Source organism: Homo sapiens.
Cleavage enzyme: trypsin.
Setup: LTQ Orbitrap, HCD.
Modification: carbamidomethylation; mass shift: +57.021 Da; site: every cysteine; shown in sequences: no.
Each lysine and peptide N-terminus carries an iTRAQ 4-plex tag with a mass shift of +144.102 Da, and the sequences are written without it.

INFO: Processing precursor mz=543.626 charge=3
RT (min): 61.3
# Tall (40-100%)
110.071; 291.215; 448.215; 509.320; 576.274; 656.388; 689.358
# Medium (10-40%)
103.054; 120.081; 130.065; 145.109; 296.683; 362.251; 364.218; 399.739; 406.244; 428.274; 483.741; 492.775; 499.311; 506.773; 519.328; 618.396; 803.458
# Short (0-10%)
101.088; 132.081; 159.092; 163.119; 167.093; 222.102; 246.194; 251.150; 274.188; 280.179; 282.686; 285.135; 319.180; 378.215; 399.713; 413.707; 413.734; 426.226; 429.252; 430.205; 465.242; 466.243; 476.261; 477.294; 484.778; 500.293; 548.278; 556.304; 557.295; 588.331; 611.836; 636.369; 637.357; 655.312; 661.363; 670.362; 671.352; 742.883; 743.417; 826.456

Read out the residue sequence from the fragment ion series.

With m/z 543.626 and charge 3+, the precursor has a neutral mass of 1627.856 Da.

Beginning at water plus a proton (19.018), read the y ions from the C-terminus:
y1 291.215: +272.197 = K(+144.10)
y2 362.251: +71.036 = A
y3 509.320: +147.069 = F
y4 656.388: +147.068 = F
y5 803.458: +147.070 = F
Whole peptide (MH+) minus the last y ion: 825.41 = an unread stretch

Starting from a proton (1.007), the b series reads from the N-terminus:
b(n) 448.215: +447.208 = an unread stretch
b(n) 576.274: +128.059 = Q
b(n) 689.358: +113.084 = L/I

Across the two ladders, b 689.358 to the complement of y 803.458: 137.05 = H

So far the sequence reads [447.208]QLHFFFAK, with masses in place of the unread parts. L = Leu or Ile.

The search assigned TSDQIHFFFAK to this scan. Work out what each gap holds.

[iTRAQ4plex]-TSD accounts for the 447.208 gap (calc. 447.209).
The peptide's calculated mass is 1627.860 Da.

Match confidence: confident
Annotated peaks: 110.07: Imm-H; 120.08: Imm-F; 145.11: intact tag; 251.15: internal IH; 274.19: y1-NH3; 285.14: internal HF; 291.22: y1; 362.25: y2; 430.21: b3-H2O; 448.22: b3; 509.32: y3; 548.28: a4; 576.27: b4; 656.39: y4; 661.36: a5; 671.35: b5-H2O; 689.36: b5; 803.46: y5